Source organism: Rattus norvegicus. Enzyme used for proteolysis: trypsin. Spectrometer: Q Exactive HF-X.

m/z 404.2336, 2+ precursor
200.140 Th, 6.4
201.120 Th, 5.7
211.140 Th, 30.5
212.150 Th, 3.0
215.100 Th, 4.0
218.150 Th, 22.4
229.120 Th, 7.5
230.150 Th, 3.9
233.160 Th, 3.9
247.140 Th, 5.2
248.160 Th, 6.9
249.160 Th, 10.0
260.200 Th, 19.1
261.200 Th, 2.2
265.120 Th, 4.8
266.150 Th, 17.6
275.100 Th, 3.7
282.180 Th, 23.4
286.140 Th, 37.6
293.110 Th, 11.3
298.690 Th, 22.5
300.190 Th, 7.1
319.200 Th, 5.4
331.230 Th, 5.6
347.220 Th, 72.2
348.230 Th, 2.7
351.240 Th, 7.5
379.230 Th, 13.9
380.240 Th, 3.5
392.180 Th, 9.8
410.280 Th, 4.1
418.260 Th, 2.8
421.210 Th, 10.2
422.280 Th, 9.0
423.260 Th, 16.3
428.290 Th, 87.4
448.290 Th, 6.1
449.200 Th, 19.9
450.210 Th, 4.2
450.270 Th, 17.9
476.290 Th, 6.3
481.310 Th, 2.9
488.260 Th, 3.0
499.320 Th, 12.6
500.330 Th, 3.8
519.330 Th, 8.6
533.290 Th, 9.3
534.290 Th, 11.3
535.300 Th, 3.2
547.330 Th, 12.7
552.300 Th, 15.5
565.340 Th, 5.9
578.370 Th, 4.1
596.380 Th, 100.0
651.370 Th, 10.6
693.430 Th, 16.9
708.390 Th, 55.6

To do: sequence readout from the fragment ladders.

Since the precursor at m/z 404.2336 has charge 2+, its neutral mass is 806.453 Da.

y series from the C-terminal end, starting value H2O + H+ (19.018):
y2 260.200: +241.182 = possibly K + L/I (order not shown)
y3 423.260: +163.060 = Y
y4 552.300: +129.040 = E
y5 651.370: +99.070 = V
y6 708.390: +57.020 = G
MH+ exceeds the last y ion by 99.07, corresponding to V

Reading, N- to C-terminus: VGVEY<gap 241.182> (unresolved stretches are given as masses).

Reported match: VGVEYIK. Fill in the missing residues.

IK accounts for the 241.182 gap (calc. 241.179).
Its calculated mass is 806.454 Da, and the precursor gives 806.453.

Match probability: 0.99
Labelled peaks: y6 at 708.390, y2 at 260.200, y3 at 423.260, y4 at 552.300, y4-18 at 534.290, y5 at 651.370